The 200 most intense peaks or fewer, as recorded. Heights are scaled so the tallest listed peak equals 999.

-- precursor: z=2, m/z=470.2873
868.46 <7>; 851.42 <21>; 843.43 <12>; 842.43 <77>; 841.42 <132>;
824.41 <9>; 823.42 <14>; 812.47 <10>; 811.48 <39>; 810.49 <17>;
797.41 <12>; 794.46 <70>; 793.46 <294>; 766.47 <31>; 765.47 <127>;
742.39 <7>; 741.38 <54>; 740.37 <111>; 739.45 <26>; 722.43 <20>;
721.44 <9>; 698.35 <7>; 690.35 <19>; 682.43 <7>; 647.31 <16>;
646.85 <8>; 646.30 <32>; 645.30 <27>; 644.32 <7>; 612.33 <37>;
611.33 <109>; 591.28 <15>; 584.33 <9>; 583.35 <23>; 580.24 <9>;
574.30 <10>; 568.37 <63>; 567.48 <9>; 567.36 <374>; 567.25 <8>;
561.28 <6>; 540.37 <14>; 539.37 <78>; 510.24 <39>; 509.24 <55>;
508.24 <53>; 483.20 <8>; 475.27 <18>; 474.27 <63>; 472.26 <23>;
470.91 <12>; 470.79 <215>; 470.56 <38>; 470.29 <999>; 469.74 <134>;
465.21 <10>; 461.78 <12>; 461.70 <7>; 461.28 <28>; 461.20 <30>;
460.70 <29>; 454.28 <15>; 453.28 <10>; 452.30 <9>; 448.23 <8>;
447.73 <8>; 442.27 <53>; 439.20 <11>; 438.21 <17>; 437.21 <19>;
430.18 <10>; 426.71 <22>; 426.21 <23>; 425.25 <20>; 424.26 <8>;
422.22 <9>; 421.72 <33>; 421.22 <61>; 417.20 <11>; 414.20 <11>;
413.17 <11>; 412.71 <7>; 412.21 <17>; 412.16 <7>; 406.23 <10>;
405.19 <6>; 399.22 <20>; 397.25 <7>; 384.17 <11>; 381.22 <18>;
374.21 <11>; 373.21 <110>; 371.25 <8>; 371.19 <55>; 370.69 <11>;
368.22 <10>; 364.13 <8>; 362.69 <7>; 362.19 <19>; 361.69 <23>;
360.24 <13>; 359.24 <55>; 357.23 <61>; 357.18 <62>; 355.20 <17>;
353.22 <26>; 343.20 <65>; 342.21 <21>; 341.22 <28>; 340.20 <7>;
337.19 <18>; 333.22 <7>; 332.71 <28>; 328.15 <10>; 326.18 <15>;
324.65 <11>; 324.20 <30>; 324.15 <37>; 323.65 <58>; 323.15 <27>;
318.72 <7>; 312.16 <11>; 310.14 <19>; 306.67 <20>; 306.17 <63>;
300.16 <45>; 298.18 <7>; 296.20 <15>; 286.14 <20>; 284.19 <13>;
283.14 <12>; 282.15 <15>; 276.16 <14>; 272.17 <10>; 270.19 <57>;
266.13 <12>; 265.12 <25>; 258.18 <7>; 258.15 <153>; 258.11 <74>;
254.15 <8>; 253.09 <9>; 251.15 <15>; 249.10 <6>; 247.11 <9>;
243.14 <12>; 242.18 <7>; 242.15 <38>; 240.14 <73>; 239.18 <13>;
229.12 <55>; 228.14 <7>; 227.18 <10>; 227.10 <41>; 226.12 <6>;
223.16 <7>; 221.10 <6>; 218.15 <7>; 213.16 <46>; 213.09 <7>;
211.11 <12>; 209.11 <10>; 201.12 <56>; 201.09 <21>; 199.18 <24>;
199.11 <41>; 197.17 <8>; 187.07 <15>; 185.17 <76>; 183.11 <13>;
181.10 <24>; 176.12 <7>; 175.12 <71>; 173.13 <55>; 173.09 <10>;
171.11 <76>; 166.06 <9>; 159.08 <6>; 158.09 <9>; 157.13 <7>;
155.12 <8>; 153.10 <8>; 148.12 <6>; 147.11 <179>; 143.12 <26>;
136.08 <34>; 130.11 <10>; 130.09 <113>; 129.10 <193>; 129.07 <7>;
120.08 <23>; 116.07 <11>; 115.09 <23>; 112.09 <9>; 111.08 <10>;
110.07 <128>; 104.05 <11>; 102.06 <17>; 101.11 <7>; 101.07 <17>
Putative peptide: SIRPLPEK
Estimated confidence: 99%
Modifications: none
Precursor mass error: +5.5 ppm
Share of listed intensity explained: 31%
Bonds covered: 6 of 7
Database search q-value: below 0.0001
Neutral mass: 938.560 Da
Order not fixed by the main ion series: S1-I2
Fragment assignments: K immonium (101.11), E immonium (102.06), R-NH3 immonium (112.09), y1-H2O (129.10), y1-NH3 (130.09), y1-H2O M+1 (130.11), y1 (147.11), y1 M+1 (148.12), a2 (173.13), b2-H2O (183.11), b2 (201.12), y2-H2O (258.15), y2 (276.16), b5^2+ (284.19), b6-NH3^2+ (324.20), b6^2+ (332.71), b6^2+ M+1 (333.22), b3-NH3 (340.20), y3-H2O (355.20), b3 (357.23), y3 (373.21), y3 M+1 (374.21), b4 (454.28), prec-H2O^2+ (461.28), prec-NH3^2+ (461.78), a5 (539.37), a5 M+1 (540.37), b5 (567.36), b5 M+1 (568.37), y5 (583.35), y6-H2O (721.44), y6-NH3 (722.43), y6 (739.45), a7 (765.47), a7 M+1 (766.47), b7 (793.46), b7 M+1 (794.46)

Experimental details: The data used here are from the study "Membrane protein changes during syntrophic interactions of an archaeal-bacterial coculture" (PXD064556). Species in the dataset: Nitratidesulfovibrio vulgaris str. Hildenborough and Methanococcus maripaludis S2. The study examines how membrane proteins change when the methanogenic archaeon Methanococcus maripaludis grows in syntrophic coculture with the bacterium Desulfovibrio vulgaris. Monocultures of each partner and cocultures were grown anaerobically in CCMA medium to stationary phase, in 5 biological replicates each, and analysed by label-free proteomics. Sample details: material: whole cells; medium: CCMA medium, anaerobic, 37 °C; time: stationary phase. The digestion used trypsin. Tandem mass spectra were obtained on Orbitrap Exploris 480 by means of HCD fragmentation.